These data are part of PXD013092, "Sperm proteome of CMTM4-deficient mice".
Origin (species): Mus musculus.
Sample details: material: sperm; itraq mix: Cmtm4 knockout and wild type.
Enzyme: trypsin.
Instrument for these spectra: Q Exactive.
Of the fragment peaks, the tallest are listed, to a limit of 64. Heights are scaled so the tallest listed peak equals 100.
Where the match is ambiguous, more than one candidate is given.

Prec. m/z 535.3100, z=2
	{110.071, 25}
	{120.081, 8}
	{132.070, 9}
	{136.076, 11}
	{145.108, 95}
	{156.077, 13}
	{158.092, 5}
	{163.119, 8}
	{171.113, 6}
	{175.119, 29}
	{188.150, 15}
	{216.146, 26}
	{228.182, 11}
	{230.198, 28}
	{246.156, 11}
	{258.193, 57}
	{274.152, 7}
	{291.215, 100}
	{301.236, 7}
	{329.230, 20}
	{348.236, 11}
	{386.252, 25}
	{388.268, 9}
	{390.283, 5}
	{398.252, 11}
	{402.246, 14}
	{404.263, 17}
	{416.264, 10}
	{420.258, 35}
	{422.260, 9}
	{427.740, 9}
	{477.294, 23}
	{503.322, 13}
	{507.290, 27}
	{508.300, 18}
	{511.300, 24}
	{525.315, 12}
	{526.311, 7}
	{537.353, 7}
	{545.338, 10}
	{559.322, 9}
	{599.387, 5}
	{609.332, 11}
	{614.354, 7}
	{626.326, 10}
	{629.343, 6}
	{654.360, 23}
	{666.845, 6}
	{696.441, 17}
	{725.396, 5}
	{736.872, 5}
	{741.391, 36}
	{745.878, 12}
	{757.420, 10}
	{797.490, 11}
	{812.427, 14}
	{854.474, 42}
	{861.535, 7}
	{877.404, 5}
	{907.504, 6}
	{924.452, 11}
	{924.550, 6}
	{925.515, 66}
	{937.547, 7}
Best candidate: [iTRAQ4plex]-ALSFSEK[iTRAQ4plex] [0.99]
PTMs: an iTRAQ 4-plex tag on the N-terminus and an iTRAQ 4-plex tag on K7
Formula: C43[13C]6H80N10[15N]2O14
Matched intensity: 44%
Backbone bonds with an ion: 6 of 6
From protein: Meiosis-specific nuclear structural protein 1 (Mns1, Q61884)
Protein positions: 7-13
Precursor neutral mass: 1068.605 Da
Marked peaks: 291.215 y1+, 420.258 y2+, 507.290 y3+, 654.360 y4+, 741.391 y5+, 854.474 y6+, 427.740 y6++, 216.146 b1+, 329.230 b2+, 416.264 b3+, 402.246 y2-H2O+, 398.252 b3-H2O+, 188.150 a1+, 301.236 a2+, 388.268 a3+, 526.311 precursor-H2O++, 120.081 immonium F, 145.108 tag ion